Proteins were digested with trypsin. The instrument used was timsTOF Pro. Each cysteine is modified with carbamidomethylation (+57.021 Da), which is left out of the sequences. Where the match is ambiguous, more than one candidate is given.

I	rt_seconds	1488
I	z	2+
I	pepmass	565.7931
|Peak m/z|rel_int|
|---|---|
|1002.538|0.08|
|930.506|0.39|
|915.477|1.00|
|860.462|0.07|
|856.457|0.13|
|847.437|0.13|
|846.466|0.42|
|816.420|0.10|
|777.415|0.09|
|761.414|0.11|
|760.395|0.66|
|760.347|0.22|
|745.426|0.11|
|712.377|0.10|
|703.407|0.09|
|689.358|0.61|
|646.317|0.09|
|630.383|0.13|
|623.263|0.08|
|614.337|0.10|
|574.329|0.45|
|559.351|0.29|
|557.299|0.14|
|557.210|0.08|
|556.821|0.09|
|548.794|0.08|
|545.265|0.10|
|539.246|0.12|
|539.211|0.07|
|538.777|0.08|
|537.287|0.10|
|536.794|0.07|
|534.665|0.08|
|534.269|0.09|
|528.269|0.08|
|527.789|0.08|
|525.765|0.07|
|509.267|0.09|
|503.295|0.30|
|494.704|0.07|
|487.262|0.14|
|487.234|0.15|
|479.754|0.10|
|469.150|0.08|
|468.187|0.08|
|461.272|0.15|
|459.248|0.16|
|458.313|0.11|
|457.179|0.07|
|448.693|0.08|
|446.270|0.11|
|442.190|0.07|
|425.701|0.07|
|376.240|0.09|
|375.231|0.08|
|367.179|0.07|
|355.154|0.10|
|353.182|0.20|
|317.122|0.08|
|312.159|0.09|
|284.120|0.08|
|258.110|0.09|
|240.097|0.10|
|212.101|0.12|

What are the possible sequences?
- EAGLADAGALSR: 0.99

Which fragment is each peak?
375.231  y3 +LSR
446.270  y4 +A
503.295  y5 +G
574.329  y6 +A
689.358  y7 +D
760.395  y8 +A
930.506  y10 +GL
258.110  b3 +EAG
557.299  y6-NH3
856.457  y9-NH3
240.097  b3-H2O
353.182  b4-H2O
539.246  b6-H2O

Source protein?
Bifunctional glutamine synthetase adenylyltransferase/adenylyl-removing enzyme (glnE, Q9A4S7), residues 906 to 917.

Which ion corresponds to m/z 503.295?
That's y5 at m/z 503.295, in other words the last 5 residues (GALSR), charge 1+.